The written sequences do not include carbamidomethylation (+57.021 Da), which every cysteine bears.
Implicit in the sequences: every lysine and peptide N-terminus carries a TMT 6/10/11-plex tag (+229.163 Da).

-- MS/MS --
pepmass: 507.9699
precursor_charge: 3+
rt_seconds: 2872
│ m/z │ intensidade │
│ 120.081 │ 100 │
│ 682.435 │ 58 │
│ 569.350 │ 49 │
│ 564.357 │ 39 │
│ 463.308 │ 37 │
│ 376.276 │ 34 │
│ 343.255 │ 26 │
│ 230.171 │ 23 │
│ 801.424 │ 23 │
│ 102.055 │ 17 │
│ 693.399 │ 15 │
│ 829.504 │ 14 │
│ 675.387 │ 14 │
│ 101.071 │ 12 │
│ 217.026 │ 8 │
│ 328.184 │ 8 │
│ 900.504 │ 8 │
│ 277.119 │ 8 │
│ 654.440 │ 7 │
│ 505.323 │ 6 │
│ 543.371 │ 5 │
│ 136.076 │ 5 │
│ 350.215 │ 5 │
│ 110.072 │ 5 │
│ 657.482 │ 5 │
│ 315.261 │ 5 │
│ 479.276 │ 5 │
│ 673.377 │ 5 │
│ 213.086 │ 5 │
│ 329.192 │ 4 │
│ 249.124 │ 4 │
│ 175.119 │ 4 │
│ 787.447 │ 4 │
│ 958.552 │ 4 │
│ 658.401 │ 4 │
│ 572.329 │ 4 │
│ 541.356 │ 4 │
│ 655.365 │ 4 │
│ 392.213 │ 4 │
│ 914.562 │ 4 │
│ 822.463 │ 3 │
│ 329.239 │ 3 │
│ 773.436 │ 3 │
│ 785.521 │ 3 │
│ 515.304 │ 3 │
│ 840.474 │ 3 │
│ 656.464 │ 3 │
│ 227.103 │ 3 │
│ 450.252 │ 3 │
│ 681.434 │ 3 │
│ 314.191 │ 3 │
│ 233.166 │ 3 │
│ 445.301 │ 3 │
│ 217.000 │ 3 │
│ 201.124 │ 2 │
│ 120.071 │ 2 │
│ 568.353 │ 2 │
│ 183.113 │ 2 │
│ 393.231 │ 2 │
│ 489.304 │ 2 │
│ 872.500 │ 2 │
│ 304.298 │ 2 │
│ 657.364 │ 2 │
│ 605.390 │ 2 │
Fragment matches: 376.28 = y1 +K, 463.31 = y2 +S, 564.36 = y3 +T, 693.40 = y4 +E, 840.47 = y5 +F, 343.26 = b1 +L, 569.35 = b3 +PE, 682.44 = b4 +L, 829.50 = b5 +F, 958.55 = b6 +E, 445.30 = y2-18, 675.39 = y4-18, 822.46 = y5-18, 315.26 = a1, 541.36 = a3, 654.44 = a4, 227.10 = int(PE), 249.12 = int(FE-28), 277.12 = int(FE), 102.06 = E immonium, 120.08 = F immonium, 230.17 = whole tag
Match: LPELFETSK
Chance of being right: 99%
Mods: only the fixed ones
Molecular formula: C65[13C]8H118N12[15N]2O20
Calculated mass: 1520.8856 Da
Matched intensity: 72%
Cleavages seen: 7 of 8
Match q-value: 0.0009
Protein match: Immunoglobulin-binding protein 1 (Igbp1, O08836)
Organism: Rattus norvegicus

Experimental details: Sample source (organism): Rattus norvegicus. Sample details: material: adenohypophysis; multiplexed conditions: negative control and GnRH (gonadorelin) treated. The proteins were cleaved with trypsin. Acquisition details: instrument Q Exactive HF, fragmentation HCD.